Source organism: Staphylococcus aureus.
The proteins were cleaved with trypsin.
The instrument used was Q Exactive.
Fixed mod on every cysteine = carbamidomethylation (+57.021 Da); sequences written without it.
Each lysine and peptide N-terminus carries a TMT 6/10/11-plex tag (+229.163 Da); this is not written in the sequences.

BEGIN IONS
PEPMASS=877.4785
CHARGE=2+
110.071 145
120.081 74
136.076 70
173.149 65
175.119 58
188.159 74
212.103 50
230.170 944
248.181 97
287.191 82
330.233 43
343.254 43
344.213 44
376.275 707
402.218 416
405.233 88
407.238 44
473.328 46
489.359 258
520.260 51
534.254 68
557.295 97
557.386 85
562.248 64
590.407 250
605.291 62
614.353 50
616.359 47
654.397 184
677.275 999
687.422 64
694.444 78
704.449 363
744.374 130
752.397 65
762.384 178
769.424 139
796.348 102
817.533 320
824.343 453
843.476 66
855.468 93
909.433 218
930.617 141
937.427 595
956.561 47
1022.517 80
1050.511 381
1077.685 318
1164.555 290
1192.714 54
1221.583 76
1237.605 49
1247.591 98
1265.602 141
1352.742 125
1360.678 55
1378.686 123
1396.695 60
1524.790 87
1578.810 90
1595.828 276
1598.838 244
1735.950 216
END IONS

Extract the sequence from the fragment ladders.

The 2+ precursor at m/z 877.4785 corresponds to a neutral mass of 1752.942 Da.

With water plus a proton (19.018) as the starting point, the y ladder from the C-terminus reads:
y1 376.275: +357.257 = K(+229.16)
y2 489.359: +113.084 = L/I
y3 590.407: +101.048 = T
y4 704.449: +114.042 = N
y5 817.533: +113.084 = L/I
y6 930.617: +113.084 = L/I
y7 1077.685: +147.068 = F
y8 1192.714: +115.029 = D
y9 1352.742: +160.028 = C(+57.02)
Beyond the last y ion, up to the whole peptide (MH+): 401.21 = tentatively D + G, after taking off the terminal +229.16, order unknown

Stepping through the b ions from the N-terminus, beginning from a proton (1.007):
b1 287.191: +286.184 = G with the terminal +229.16
b2 402.218: +115.027 = D
b3 562.248: +160.030 = C(+57.02)
b4 677.275: +115.027 = D
b5 824.343: +147.068 = F
b6 937.427: +113.084 = L/I
b7 1050.511: +113.084 = L/I
b8 1164.555: +114.044 = N
b9 1265.602: +101.047 = T
b10 1378.686: +113.084 = L/I
Gap between the last b ion and the whole peptide (MH+, less water): 357.25 = K(+229.16)

The peptide in the match is GDCDFLLNTLK, at 1752.949 Da by calculation. The mass differences alone cannot distinguish L from I.

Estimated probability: 99%
Identified fragments: y1 = 376.275, y2 = 489.359, y3 = 590.407, y4 = 704.449, y5 = 817.533, y6 = 930.617, y7 = 1077.685, y8 = 1192.714, y9 = 1352.742, b1 = 287.191, b2 = 402.218, b3 = 562.248, b4 = 677.275, b5 = 824.343, b6 = 937.427, b7 = 1050.511, b8 = 1164.555, b9 = 1265.602, b10 = 1378.686, y4-NH3 = 687.422, b9-H2O = 1247.591, b10-H2O = 1360.678, a3 = 534.254, a5 = 796.348, a6 = 909.433, a7 = 1022.517, a9 = 1237.605, immonium F = 120.081, whole tag = 230.170